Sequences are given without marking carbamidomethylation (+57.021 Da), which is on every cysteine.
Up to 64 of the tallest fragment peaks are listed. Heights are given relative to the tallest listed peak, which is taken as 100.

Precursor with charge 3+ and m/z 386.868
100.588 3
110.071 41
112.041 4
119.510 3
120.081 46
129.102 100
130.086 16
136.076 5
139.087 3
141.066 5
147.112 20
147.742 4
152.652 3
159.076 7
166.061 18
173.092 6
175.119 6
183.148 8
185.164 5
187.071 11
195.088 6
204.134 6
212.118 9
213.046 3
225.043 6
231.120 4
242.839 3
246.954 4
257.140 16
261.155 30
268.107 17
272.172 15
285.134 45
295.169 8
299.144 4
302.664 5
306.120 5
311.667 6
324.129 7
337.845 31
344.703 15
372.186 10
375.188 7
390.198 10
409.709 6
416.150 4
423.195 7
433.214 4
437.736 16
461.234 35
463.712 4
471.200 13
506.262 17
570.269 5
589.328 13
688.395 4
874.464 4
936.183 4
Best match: FHGEVKAEGGK
How sure: 99%
Alternative assignments: none
Mods: none
Molecular formula: C51H79N15O16
Calculated monoisotopic mass: 1157.5829 Da
Bond coverage: 9 of 10
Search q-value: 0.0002
Residues the ladder does not order: G3-E4
Fragment ions: 129.10 = y1-H2O, 120.08 = immonium F, 285.13 = b2, 110.07 = immonium H, 461.23 = y5, 337.85 = y10+++, 261.16 = y3, 147.11 = y1, 506.26 = y10++, 130.09 = y1-NH3, 437.74 = y9++, 257.14 = a2, 344.70 = y7++, 589.33 = y6, 471.20 = b4, 187.07 = int GE, 390.20 = y4, 372.19 = y4-H2O, 295.17 = y6++, 159.08 = int GE-CO, 423.20 = int HGEV, 324.13 = int HGE, 204.13 = y2, 195.09 = int HG, 306.12 = int HGE-H2O, 570.27 = b5, 874.46 = y9, 231.12 = y5++, 688.40 = y7

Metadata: The sample was taken from Salmo salar. Naive Atlantic salmon were challenged with the amoeba Paramoeba perurans, the cause of amoebic gill disease, and gill and serum were sampled from unchallenged controls and at 2, 3, 4, 7, 9, 11 and 14 days post-inoculation (four fish per timepoint). Label-free proteomics compared each timepoint with naive controls to characterise the early host immune response. This deposit holds serum runs only. Experimental condition: material: blood serum. Enzymatic digestion was performed using trypsin. Precursors were fragmented using HCD; instrument: Q Exactive.